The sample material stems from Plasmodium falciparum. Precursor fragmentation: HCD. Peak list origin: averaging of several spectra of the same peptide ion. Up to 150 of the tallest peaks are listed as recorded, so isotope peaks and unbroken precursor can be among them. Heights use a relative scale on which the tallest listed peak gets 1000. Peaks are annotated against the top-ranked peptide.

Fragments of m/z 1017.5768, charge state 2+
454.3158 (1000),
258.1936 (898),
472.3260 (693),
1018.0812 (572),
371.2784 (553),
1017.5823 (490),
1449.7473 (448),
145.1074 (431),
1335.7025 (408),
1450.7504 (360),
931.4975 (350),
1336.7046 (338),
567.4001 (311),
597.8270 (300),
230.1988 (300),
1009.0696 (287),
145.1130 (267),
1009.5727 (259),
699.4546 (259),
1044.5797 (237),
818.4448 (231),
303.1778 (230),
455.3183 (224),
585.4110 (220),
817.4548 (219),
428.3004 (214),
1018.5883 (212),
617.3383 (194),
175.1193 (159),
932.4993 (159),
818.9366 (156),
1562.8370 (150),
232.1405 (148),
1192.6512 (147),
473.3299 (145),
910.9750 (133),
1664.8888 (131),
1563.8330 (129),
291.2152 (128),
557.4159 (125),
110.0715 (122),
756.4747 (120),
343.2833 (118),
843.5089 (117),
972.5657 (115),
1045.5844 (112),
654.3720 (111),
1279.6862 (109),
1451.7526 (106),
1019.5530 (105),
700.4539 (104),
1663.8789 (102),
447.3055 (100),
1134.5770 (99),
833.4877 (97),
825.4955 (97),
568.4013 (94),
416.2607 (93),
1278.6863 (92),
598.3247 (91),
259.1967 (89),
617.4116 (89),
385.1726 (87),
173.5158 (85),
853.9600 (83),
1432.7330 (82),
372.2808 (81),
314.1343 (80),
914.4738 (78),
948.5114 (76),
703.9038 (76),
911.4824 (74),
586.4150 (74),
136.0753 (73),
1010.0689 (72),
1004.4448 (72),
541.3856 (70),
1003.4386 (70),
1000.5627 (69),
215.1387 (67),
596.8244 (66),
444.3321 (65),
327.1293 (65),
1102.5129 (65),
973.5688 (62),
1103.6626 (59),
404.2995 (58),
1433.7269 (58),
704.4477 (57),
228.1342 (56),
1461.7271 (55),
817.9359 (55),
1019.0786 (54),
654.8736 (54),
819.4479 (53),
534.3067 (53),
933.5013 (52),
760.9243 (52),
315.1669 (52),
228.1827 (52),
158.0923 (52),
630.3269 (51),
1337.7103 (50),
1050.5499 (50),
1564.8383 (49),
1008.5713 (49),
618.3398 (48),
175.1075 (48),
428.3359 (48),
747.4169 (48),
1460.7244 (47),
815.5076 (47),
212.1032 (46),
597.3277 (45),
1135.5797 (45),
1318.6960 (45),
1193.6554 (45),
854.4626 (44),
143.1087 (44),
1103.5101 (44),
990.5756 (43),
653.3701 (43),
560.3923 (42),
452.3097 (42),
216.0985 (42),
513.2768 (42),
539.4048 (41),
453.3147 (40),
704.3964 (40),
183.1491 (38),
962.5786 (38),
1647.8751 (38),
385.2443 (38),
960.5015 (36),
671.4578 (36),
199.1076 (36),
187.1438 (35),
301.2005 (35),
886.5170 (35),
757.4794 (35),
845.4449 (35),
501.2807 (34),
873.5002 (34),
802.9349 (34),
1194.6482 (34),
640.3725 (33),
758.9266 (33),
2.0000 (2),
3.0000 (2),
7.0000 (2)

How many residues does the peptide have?
It contains 18 residues.

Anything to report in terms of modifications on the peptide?
Yes, the peptide bears an iTRAQ 4-plex tag on the N-terminus.

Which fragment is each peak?
454.3158 b3-H2O; 258.1936 b1; 472.3260 b3; 1018.0812 prec 2+ isotope; 371.2784 b2; 1017.5823 prec 2+; 1449.7473 y14; 145.1074 cleaved tag; 1335.7025 y13; 1450.7504 y14 isotope; 931.4975 y9; 1336.7046 y13 isotope; 567.4001 b4-H2O; 230.1988 a1; 1009.0696 prec-NH3 2+; 1009.5727 prec-NH3 2+ isotope; 699.4546 b5; 1044.5797 y10; 818.4448 y8 isotope; 303.1778 y3; 455.3183 b3-H2O isotope; 585.4110 b4; 817.4548 y8; 1018.5883 prec 2+ 2nd isotope; 617.3383 y6; 175.1193 y1; 932.4993 y9 isotope; 1562.8370 y15; 232.1405 y2; 473.3299 b3 isotope; 1664.8888 y16 isotope; 1563.8330 y15 isotope; 557.4159 a4; 756.4747 b6; 343.2833 a2; 843.5089 b7; 972.5657 b8-H2O; 1045.5844 y10 isotope; 1279.6862 y12 isotope; 1451.7526 y14 2nd isotope; 700.4539 b5 isotope; 1663.8789 y16; 825.4955 b7-H2O; 568.4013 b4-H2O isotope; 416.2607 y4; 1278.6863 y12; 259.1967 b1 isotope; 1432.7330 y14-NH3; 372.2808 b2 isotope; 914.4738 y9-NH3; 586.4150 b4 isotope; 1010.0689 prec-NH3 2+ 2nd isotope; 215.1387 int(IT); 444.3321 a3; 973.5688 b8-H2O isotope; 1103.6626 b9; 1433.7269 y14-NH3 isotope; 228.1342 int(LN); 1019.0786 prec 2+ 3rd isotope; 819.4479 y8 2nd isotope; 933.5013 y9 2nd isotope; 315.1669 int(INS); 158.0923 y1-NH3; 1337.7103 y13 2nd isotope; 1564.8383 y15 2nd isotope; 1008.5713 prec-H2O 2+; 618.3398 y6 isotope; 815.5076 a7; 990.5756 b8; 513.2768 y5-NH3; 962.5786 a8; 671.4578 a5; 187.1438 int(IT-CO); 757.4794 b6 isotope

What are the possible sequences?
[+144.1021]-LITLNGSFINSLSNIAGR, 99%

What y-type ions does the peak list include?
y1, y2, y3, y4, y6, y8, y9, y10, y12, y13, y14, y15 and y16.

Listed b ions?
b1, b2, b3, b4, b5, b6, b7, b8 and b9.